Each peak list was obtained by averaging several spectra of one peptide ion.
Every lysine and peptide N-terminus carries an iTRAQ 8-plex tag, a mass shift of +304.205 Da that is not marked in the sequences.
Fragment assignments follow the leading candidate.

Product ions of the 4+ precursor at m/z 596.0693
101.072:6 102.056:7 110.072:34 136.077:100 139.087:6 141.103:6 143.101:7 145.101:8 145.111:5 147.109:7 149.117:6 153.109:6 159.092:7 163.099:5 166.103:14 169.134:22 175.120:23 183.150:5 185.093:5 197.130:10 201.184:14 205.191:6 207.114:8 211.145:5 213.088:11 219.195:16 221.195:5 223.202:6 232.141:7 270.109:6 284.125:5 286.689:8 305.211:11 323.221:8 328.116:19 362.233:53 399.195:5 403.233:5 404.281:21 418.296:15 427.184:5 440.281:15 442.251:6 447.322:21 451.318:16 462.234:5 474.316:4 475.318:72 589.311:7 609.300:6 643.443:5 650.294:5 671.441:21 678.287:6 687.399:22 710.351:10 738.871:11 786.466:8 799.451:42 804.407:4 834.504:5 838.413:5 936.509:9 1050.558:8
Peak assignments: 175.120 is y1+, 403.233 is y3+, 589.311 is y4+, 799.451 is y6+, 936.509 is y7+, 1050.558 is y8+, 738.871 is y12++, 362.233 is b1+, 475.318 is b2+, 671.441 is b4+, 834.504 is b5+, 447.322 is a2+, 643.443 is a4+, 169.134 is internal PV-CO, 183.150 is internal IP-CO, 185.093 is internal PD-CO, 197.130 is internal PV, 211.145 is internal IP, 213.088 is internal PD, 284.125 is internal APD, 328.116 is internal PDN[Deamidated], 427.184 is internal PDN[Deamidated]V, 678.287 is internal PDN[Deamidated]VNH, 102.056 is imm(E), 110.072 is imm(H), 136.077 is imm(Y), 159.092 is imm(W), 305.211 is whole tag
Sequence: GIPVYAPDN[Deamidated]VNHPLWVER
Probability: 85%
Alternative assignments: GIPVYAPDNVN[Deamidated]HPLWVER (15%)
Too few site-determining ions to place the modification firmly.
Mods: deamidation on N9
Molecular formula: C103[13C]7H165N28[15N]O30
Intensity explained: 64%
Backbone bonds with an ion: 11 of 17
From protein: Bifunctional polymyxin resistance protein ArnA (arnA, P77398)
Order taken from the database: P3-V4, P7-V10, P13-L14, V16-E17

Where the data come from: The sample was prepared from Escherichia coli. Spectra were acquired by HCD fragmentation.